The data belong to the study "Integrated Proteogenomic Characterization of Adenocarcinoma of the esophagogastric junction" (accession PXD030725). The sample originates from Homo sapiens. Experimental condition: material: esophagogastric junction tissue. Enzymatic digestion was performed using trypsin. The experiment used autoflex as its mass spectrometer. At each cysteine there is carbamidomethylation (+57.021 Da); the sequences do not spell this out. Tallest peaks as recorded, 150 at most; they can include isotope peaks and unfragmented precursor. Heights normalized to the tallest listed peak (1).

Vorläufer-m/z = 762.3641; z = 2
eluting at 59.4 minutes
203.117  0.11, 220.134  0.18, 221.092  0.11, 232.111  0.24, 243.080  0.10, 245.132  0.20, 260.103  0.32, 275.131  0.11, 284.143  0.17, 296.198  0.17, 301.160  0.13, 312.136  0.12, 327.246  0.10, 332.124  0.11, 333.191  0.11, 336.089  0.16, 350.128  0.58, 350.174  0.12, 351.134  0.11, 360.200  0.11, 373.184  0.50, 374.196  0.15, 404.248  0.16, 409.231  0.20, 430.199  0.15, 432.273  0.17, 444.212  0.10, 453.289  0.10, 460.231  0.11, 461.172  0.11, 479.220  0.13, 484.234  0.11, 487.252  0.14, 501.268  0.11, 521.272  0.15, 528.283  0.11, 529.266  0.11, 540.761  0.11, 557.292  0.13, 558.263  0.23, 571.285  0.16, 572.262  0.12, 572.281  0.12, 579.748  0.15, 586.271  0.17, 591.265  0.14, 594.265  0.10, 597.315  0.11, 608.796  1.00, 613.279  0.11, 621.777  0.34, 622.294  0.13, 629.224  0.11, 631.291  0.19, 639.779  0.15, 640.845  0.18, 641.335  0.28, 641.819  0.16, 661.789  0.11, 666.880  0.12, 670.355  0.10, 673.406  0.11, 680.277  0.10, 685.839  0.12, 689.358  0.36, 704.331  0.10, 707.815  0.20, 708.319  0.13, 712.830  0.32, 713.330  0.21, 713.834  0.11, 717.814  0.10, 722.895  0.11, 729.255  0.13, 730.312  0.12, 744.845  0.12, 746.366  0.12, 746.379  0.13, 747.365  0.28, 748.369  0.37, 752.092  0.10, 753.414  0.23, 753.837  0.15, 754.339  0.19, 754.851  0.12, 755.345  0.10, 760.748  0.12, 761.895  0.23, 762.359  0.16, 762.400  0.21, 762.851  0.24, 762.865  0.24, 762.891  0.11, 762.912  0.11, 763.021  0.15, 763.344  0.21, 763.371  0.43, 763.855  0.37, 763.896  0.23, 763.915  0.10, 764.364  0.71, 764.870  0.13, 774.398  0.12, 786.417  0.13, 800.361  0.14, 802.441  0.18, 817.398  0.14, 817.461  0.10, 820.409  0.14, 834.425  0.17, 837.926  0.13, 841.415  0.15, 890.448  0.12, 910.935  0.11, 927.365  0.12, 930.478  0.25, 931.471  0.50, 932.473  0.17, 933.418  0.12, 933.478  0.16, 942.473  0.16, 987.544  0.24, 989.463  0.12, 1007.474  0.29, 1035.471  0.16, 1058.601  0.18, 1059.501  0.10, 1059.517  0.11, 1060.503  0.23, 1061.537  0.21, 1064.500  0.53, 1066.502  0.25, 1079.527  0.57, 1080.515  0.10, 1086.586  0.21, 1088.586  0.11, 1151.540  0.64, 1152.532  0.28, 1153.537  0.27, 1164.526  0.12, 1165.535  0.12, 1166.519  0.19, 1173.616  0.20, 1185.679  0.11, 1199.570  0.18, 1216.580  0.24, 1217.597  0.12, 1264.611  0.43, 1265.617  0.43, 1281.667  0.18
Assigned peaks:
| m/z | ion |
|---|---|
| 232.111 | a2+ |
| 260.103 | b2+ |
| 373.184 | b3+ |
| 613.279 | b6-H2O+ |
| 631.291 | b6+ |
| 712.830 | y12++ |
| 713.330 | y12++ isotope |
| 713.834 | y12++ 2nd isotope |
| 746.366 | y6+ |
| 753.837 | precursor-NH3++ |
| 754.339 | precursor-NH3++ isotope |
| 762.359 | precursor++ |
| 762.865 | precursor++ isotope |
| 989.463 | y8-H2O+ |
| 1007.474 | y8+ |
| 1064.500 | y9+ |
| 1151.540 | y10+ |
| 1264.611 | y11+ |
| 1265.617 | y11+ isotope |
Best candidate: VCLSGNFDDDLLR, 99%
Mass error: +3.3 ppm; Share of listed intensity explained: 19%; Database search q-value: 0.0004; Source protein: Probable ATP-dependent RNA helicase DDX60 (DDX60, Q8IY21); Protein positions: 1590-1602; Order not fixed by the main ion series: D8-R13